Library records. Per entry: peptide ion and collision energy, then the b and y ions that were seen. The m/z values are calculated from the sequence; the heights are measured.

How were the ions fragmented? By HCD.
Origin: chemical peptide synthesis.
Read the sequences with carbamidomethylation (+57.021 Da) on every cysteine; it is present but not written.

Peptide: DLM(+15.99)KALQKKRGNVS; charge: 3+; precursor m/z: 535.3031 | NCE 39
106.050   35 y_1 / 205.118   8 y_2 / 229.118   51 b_2 / 330.693   6 y_6²⁺ / 376.154   16 b_3 / 394.741   10 y_7²⁺ /
458.770   5 y_8²⁺ / 504.249   3 b_4 / 515.312   25 y_9²⁺ / 532.284   23 y_5 / 550.830   69 y_10²⁺ / 575.286   11 b_5 /
614.878   100 y_11²⁺ / 643.374   14 b_11²⁺ / 660.379   62 y_6 / 688.396   59 y_12²⁺ / 700.396   16 b_12²⁺ / 749.930   5 b_13²⁺ /
788.474   48 y_7 / 916.532   29 y_8 / 1029.616   20 y_9 / 1100.653   16 y_10

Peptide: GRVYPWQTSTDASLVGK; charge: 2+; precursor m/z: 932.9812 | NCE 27
147.113   34 y_1 / 204.134   100 y_2 / 303.203   54 y_3 / 476.262   24 b_4 / 574.356   50 y_6 / 681.826   16 b_12²⁺ /
725.341   26 b_13²⁺ / 887.452   17 b_7 / 1106.569   13 y_11 / 1291.607   46 b_11 / 1362.644   19 b_12 / 1389.701   18 y_13 /
1449.676   25 b_13 / 1562.760   50 b_14 / 1661.828   77 b_15 / 1718.850   14 b_16

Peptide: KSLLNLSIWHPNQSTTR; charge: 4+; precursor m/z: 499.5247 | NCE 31
175.119   8 y_1 / 216.134   3 b_2 / 276.167   4 y_2 / 278.676   4 b_5²⁺ / 329.218   12 b_3 / 377.214   9 y_3 /
378.734   4 b_7²⁺ / 402.204   13 y_7²⁺ / 442.302   19 b_4 / 464.246   11 y_4 / 470.733   42 y_8²⁺ / 480.585   3 y_12³⁺ /
556.345   40 b_5 / 563.773   50 y_9²⁺ / 592.305   5 y_5 / 620.315   44 y_10²⁺ / 663.831   84 y_11²⁺ / 669.429   17 b_6 /
706.348   7 y_6 / 720.373   14 y_12²⁺ / 756.461   10 b_7 / 803.401   100 y_7 / 940.460   12 y_8

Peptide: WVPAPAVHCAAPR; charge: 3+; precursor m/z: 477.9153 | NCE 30
175.119   1 y_1 / 272.172   4 y_2 / 286.155   7 b_2 / 343.209   1 y_3 / 356.171   10 y_6²⁺ / 405.706   6 y_7²⁺ /
414.246   4 y_4 / 441.224   6 y_8²⁺ / 489.751   100 y_9²⁺ / 525.269   16 y_10²⁺ / 573.795   18 y_11²⁺ / 574.277   20 y_5 /
711.336   21 y_6 / 810.404   7 y_7 / 881.441   5 y_8 / 978.494   16 y_9 / 1049.531   3 y_10

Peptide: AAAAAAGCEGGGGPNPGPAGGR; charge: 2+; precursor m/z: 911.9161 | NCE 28
143.081   4 b_2 / 175.119   6 y_1 / 214.119   24 b_3 / 232.140   6 y_2 / 285.156   37 b_4 / 289.162   19 y_3 /
356.193   41 b_5 / 427.230   19 b_6 / 457.252   23 y_5 / 484.251   8 b_7 / 514.273   11 y_6 / 611.326   100 y_7 /
644.282   7 b_8 / 698.805   4 y_16²⁺ / 734.323   6 y_17²⁺ / 769.842   3 y_18²⁺ / 773.325   7 b_9 / 805.360   6 y_19²⁺ /
822.422   18 y_9 / 879.443   13 y_10 / 887.368   5 b_11 / 936.465   10 y_11 / 944.389   6 b_12 / 993.486   13 y_12 /
1001.411   5 b_13 / 1050.508   32 y_13 / 1179.550   19 y_14 / 1212.506   13 b_15 / 1339.581   12 y_15 / 1396.602   37 y_16 /
1467.639   23 y_17 / 1538.677   6 y_18

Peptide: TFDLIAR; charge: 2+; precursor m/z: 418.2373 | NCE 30
175.119   9 y_1 / 246.156   5 y_2 / 249.123   11 b_2 / 359.240   11 y_3 / 364.150   10 b_3 / 367.713   2 y_6²⁺ /
472.324   22 y_4 / 477.234   1 b_4 / 587.351   100 y_5 / 734.420   11 y_6

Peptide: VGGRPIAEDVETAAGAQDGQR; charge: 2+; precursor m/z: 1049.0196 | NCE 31
175.119   14 y_1 / 360.199   100 y_3 / 370.220   24 b_4 / 780.436   10 b_8 / 873.417   5 y_9 / 895.463   44 b_9 /
974.465   13 y_10 / 1103.508   5 y_11 / 1123.574   11 b_11 / 1202.576   30 y_12 / 1317.603   13 y_13 / 1366.696   6 b_14 /
1517.683   7 y_15 / 1727.819   14 y_17 / 1737.840   32 b_18